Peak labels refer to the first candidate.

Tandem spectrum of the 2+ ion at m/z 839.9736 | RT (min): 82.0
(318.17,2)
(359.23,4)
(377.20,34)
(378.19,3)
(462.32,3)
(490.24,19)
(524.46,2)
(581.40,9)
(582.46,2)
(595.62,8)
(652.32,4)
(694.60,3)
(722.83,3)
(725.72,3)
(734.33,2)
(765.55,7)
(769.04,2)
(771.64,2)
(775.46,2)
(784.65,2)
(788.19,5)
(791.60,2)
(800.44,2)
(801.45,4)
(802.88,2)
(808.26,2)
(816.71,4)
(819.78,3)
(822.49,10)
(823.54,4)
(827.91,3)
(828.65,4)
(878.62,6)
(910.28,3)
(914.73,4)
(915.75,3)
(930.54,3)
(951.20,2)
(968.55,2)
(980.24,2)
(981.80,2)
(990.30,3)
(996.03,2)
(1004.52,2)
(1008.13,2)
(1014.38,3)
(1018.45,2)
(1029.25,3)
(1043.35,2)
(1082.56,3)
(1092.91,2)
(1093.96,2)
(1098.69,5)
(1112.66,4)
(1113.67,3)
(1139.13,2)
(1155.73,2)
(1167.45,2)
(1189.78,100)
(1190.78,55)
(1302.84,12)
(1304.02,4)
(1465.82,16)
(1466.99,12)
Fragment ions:
| m/z | ion |
|---|---|
| 524.46 | y4 |
| 581.40 | y5 |
| 694.60 | y6 |
| 765.55 | y7 |
| 878.62 | y8 |
| 1189.78 | y11 |
| 595.62 | y11(2+) |
| 1302.84 | y12 |
| 1465.82 | y13 |
| 377.20 | b3 |
| 490.24 | b4 |
| 801.45 | b7 |
| 1098.69 | b10 |
| 1155.73 | b11 |
| 359.23 | b3-H2O |
| 968.55 | b9-NH3 |
| 462.32 | a4 |
| 378.19 | b3 13C |
| 582.46 | y5 13C |
| 1190.78 | y11 13C |
| 1304.02 | y12 13C |
| 1466.99 | y13 13C |
Best hit: NVYIPDVLAIGTIYK (almost certain)
Formula: C80H127N17O22
Calculated monoisotopic mass: 1677.9342 Da
Bond coverage: 8 of 14
Neutral mass: 1677.933 Da

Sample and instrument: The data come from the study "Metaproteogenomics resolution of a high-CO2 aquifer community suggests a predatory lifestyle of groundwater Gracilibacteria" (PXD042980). Experimental condition: organism: groundwater microbial community; material: filtered groundwater biomass; setting: high-CO2 cold-water geyser groundwater; extract: SDS protein extract, in-gel tryptic digest. Protein digestion was performed with trypsin. Run on LTQ Orbitrap Elite, fragmented with CID. Expect fragment mass errors of up to 0.5 m/z.